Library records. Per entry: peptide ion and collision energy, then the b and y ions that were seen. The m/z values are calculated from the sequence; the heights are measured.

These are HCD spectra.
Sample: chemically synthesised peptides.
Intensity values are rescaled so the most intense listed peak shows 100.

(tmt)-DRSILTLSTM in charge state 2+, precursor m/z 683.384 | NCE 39
[150.058:66] (y1)
[251.106:58] (y2)
[338.138:5] (y3)
[345.197:19] (b1)
[407.753:37] (b5++)
[458.277:100] (b6++)
[514.819:64] (b7++)
[558.335:53] (b8++)
[588.330:7] (b3)
[608.859:9] (b9++)
[701.414:11] (b4)
[814.498:19] (b5)
[915.546:35] (b6)
[1021.571:6] (y9)
[1028.630:12] (b7)
[1115.662:7] (b8)

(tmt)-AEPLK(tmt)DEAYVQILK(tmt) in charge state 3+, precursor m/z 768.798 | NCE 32
[301.207:15] (b1)
[376.276:48] (y1)
[430.250:48] (b2)
[489.360:58] (y2)
[499.326:12] (b5++)
[556.839:77] (b6++)
[602.444:38] (y3)
[621.361:50] (b7++)
[640.387:5] (b4)
[656.879:60] (b8++)
[730.502:52] (y4)
[738.411:100] (b9++)
[787.945:75] (b10++)
[829.571:32] (y5)
[833.003:8] (y10++)
[851.974:92] (b11++)
[908.516:40] (b12++)
[938.071:58] (y12++)
[965.059:18] (b13++)
[992.634:18] (y6)
[1002.593:15] (y13++)
[1063.671:12] (y7)
[1112.672:2] (b6)
[1192.714:18] (y8)
[1307.741:8] (y9)
[1312.751:2] (b8)
[1475.815:2] (b9)
[1574.883:2] (b10)

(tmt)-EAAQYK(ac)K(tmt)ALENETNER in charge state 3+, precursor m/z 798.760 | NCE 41
[175.119:100] (y1)
[304.162:13] (y2)
[359.213:95] (b1)
[418.204:14] (y3)
[430.250:76] (b2)
[501.287:67] (b3)
[519.252:42] (y4)
[629.346:77] (b4)
[648.295:11] (y5)
[660.390:45] (b7++)
[695.908:25] (b8++)
[716.883:4] (y10++)
[752.450:8] (b9++)
[762.338:32] (y6)
[792.409:32] (b5)
[801.936:5] (y11++)
[816.972:7] (b10++)
[873.993:9] (b11++)
[883.468:3] (y12++)
[891.380:12] (y7)
[962.514:20] (b6)
[1004.464:16] (y8)
[1018.534:5] (y15++)
[1075.501:21] (y9)

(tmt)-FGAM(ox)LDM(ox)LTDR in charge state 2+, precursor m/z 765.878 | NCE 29
[175.119:100] (y1)
[377.239:43] (b1)
[651.313:86] (y5)
[652.333:14] (b4)
[880.444:86] (b6)
[1154.518:14] (y10)
[1356.638:43] (b10)

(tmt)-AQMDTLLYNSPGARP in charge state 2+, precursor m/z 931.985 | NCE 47
[116.071:14] (y1)
[272.172:6] (y2)
[301.207:94] (b1)
[343.209:6] (y3)
[400.230:13] (y4)
[429.266:72] (b2)
[497.283:29] (y5)
[560.306:18] (b3)
[584.315:11] (y6)
[675.333:100] (b4)
[776.381:64] (b5)
[889.465:49] (b6)
[1002.549:15] (b7)
[1087.589:4] (y10)
[1188.637:13] (y11)

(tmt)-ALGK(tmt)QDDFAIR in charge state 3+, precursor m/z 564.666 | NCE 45
[175.119:100] (y1)
[288.203:8] (y2)
[301.207:43] (b1)
[359.240:6] (y3)
[414.291:15] (b2)
[414.789:15] (b4++)
[471.313:8] (b3)
[478.818:4] (b5++)
[506.309:68] (y4)
[536.332:16] (b6++)
[593.845:84] (b7++)
[611.343:3] (y8++)
[621.336:27] (y5)
[639.854:3] (y9++)
[667.379:9] (b8++)
[696.396:2] (y10++)
[702.898:2] (b9++)
[736.362:6] (y6)
[759.440:2] (b10++)
[864.421:4] (y7)
[1186.683:2] (b7)

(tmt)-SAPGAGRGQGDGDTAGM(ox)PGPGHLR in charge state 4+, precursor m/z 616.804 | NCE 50
[175.119:42] (y1)
[213.135:6] (y3++)
[241.645:2] (y4++)
[288.203:13] (y2)
[290.172:11] (y5++)
[317.202:41] (b1)
[318.682:6] (y6++)
[367.209:4] (y7++)
[388.239:58] (b2)
[413.740:7] (b7++)
[425.262:9] (y3)
[442.251:4] (b8++)
[482.283:18] (y4)
[506.280:7] (b9++)
[534.791:7] (b10++)
[542.314:27] (b4)
[579.336:43] (y5)
[592.305:64] (b11++)
[613.351:17] (b5)
[620.815:16] (b12++)
[636.358:42] (y6)
[670.372:8] (b6)
[678.329:100] (b13++)
[728.853:15] (b14++)
[733.410:75] (y7)
[764.371:7] (b15++)
[792.882:8] (b16++)
[1355.650:3] (b13)

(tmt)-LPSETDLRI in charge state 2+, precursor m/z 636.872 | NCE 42
[132.102:1] (y1)
[288.203:100] (y2)
[343.254:59] (b1)
[401.287:86] (y3)
[440.307:2] (b2)
[516.314:2] (y4)
[527.339:6] (b3)
[571.324:2] (b8++)
[617.362:4] (y5)
[656.382:9] (b4)
[746.404:1] (y6)
[757.429:3] (b5)
[833.436:3] (y7)
[872.456:31] (b6)
[930.489:23] (y8)
[985.540:2] (b7)

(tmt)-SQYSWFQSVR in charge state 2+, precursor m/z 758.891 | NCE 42
[175.119:100] (y1)
[274.187:19] (y2)
[317.202:51] (b1)
[361.219:17] (y3)
[445.261:63] (b2)
[455.233:3] (y7++)
[489.278:11] (y4)
[608.324:43] (b3)
[636.346:11] (y5)
[695.356:77] (b4)
[822.426:9] (y6)
[881.435:29] (b5)
[909.458:12] (y7)
[1028.504:11] (b6)
[1072.521:8] (y8)
[1156.562:3] (b7)
[1200.580:4] (y9)
[1243.594:1] (b8)
[1342.663:4] (b9)

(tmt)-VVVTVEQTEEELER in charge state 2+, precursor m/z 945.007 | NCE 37
[175.119:50] (y1)
[304.162:6] (y2)
[329.239:100] (b1)
[417.246:20] (y3)
[428.307:81] (b2)
[527.375:42] (b3)
[546.288:20] (y4)
[628.423:32] (b4)
[675.331:19] (y5)
[727.492:21] (b5)
[804.373:6] (y6)
[856.534:24] (b6)
[905.421:8] (y7)
[984.593:11] (b7)
[1033.480:18] (y8)
[1085.640:5] (b8)
[1162.522:16] (y9)
[1214.683:3] (b9)
[1261.591:15] (y10)
[1343.726:4] (b10)
[1362.638:34] (y11)
[1461.707:31] (y12)
[1472.768:4] (b11)
[1560.775:37] (y13)
[1714.895:5] (b13)

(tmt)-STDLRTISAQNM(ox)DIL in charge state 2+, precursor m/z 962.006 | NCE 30
[245.186:4] (y2)
[317.202:8] (b1)
[418.250:4] (b2)
[533.277:100] (b3)
[651.864:8] (b10++)
[708.886:19] (b11++)
[782.404:12] (b12++)
[802.462:4] (b5)
[839.917:100] (b13++)
[896.459:27] (b14++)
[1016.594:8] (b7)
[1174.663:4] (b9)
[1302.721:8] (b10)
[1390.736:12] (y12)

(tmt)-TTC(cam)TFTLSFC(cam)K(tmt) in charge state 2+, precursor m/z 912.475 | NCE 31
[331.218:41] (b1)
[376.276:55] (y1)
[432.266:25] (b2)
[536.306:43] (y2)
[592.296:29] (b3)
[683.375:45] (y3)
[693.344:27] (b4)
[770.407:100] (y4)
[840.412:46] (b5)
[883.491:80] (y5)
[941.460:63] (b6)
[984.539:61] (y6)
[1054.544:65] (b7)
[1131.607:52] (y7)
[1141.576:46] (b8)
[1232.655:32] (y8)
[1288.645:16] (b9)
[1392.685:45] (y9)
[1448.675:25] (b10)
[1493.733:56] (y10)